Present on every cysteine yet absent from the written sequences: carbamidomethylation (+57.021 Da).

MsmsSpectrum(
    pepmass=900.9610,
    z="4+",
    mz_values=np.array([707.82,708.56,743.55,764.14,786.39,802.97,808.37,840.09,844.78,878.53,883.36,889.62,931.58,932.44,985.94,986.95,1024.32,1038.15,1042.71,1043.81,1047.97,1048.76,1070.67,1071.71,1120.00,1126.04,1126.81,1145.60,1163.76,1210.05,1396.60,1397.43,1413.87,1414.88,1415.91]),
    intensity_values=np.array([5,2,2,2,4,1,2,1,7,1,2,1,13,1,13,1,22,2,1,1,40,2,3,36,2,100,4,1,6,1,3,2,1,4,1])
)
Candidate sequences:
1. ILYAADYPYIEPEKLGVFLDELGLTDEEKEK [90%]
Mods: none | Calculated mass: 3599.8175 Da | Precursor mass error: -0.7 ppm | Intensity explained: 69% | Cleavages seen: 6 of 30 | Organism: Staphylococcus aureus | Measured neutral mass: 3599.815 Da
Identified fragments: [(844.78, "y22³⁺"), (931.58, "y24³⁺"), (985.94, "y25³⁺"), (1024.32, "y26³⁺"), (1047.97, "y27³⁺"), (1070.67, "b9"), (1126.04, "y29³⁺"), (1396.60, "y24²⁺")]

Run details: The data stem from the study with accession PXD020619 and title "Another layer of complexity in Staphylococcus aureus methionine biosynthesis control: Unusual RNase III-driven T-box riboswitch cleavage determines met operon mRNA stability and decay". The sample material stems from Staphylococcus aureus subsp. aureus str. Newman. The sample: strain: Newman; material: cells; medium: chemically defined medium without methionine; treatment: methionine addition after methionine deprivation; dose: 10 mM methionine. Digest: trypsin. Fragment masses are of low resolution, good to about 0.5 m/z.